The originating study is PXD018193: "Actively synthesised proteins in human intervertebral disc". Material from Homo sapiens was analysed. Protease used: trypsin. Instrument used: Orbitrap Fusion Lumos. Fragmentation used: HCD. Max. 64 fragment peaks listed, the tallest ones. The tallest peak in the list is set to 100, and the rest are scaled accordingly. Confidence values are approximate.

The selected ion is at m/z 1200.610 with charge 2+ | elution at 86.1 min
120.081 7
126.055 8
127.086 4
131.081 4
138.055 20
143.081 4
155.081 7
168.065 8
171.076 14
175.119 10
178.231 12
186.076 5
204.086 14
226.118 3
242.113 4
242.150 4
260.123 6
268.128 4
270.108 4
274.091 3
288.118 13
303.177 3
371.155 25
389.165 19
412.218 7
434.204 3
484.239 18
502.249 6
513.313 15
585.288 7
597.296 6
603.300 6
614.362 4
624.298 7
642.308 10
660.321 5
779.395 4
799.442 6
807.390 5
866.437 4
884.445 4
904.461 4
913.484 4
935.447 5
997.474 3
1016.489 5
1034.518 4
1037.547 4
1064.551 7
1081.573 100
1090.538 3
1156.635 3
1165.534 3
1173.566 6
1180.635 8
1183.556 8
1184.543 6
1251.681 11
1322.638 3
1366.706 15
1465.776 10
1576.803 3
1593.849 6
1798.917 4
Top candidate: [Carbamidomethyl]-TETITGFQVDAVPANGQTPIQR, probability 70%
Precursor neutral mass: 2399.205 Da
Fragment matches:
175.12  y1+
303.18  y2+
513.31  y4+
614.36  y5+
799.44  y7+
913.48  y8+
1081.57  y10+
1180.64  y11+
1251.68  y12+
1366.71  y13+
1465.78  y14+
288.12  b2+
389.17  b3+
502.25  b4+
603.30  b5+
660.32  b6+
807.39  b7+
935.45  b8+
1034.52  b9+
1064.55  y10-NH3+
1576.80  y15-NH3+
270.11  b2-H2O+
371.16  b3-H2O+
484.24  b4-H2O+
585.29  b5-H2O+
642.31  b6-H2O+
131.08  a1+
260.12  a2+
779.40  a7+
242.15  int. IQ
434.20  int. TGFQ
120.08  immonium F